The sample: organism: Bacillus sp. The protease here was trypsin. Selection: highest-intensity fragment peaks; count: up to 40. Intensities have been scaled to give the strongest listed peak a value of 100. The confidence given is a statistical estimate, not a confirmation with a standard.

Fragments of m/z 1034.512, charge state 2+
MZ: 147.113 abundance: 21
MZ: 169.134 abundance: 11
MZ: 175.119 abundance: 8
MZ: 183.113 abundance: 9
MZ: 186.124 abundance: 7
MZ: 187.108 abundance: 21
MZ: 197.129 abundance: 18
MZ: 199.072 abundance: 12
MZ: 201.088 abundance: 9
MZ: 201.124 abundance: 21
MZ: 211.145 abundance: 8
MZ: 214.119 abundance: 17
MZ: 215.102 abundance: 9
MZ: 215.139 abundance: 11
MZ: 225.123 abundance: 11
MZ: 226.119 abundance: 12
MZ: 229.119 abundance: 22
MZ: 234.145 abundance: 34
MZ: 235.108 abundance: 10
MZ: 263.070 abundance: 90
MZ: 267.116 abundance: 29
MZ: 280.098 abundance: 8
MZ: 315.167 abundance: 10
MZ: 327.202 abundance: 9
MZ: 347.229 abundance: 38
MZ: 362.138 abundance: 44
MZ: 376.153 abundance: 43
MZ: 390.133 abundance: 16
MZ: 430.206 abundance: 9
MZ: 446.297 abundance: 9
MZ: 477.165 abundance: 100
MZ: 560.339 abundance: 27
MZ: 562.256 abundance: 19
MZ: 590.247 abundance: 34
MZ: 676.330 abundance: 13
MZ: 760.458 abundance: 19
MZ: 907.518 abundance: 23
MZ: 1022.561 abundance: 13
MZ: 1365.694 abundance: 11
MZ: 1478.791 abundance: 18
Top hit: DVM(+15.99)DLLEDVDFSINVISK 99%
PTMs: oxidation on M3; Explained intensity: 79%; Bond coverage: 13 of 17
Fragment matches:
477.17  b4
263.07  internal-M(+15.99)D
362.14  b3
376.15  internal-M(+15.99)DL
347.23  y3
234.15  y2
590.25  b5
560.34  y5
907.52  y8
229.12  internal-DL
147.11  y1
187.11  a2
201.12  internal-SI
760.46  y7
562.26  a5
1478.79  y13
214.12  internal-NV
1022.56  y9
1365.69  y12
315.17  internal-SIN
235.11  internal-FS
215.10  b2
183.11  internal-SI-H2O
327.20  internal-INV
446.30  y4
186.12  internal-NV-CO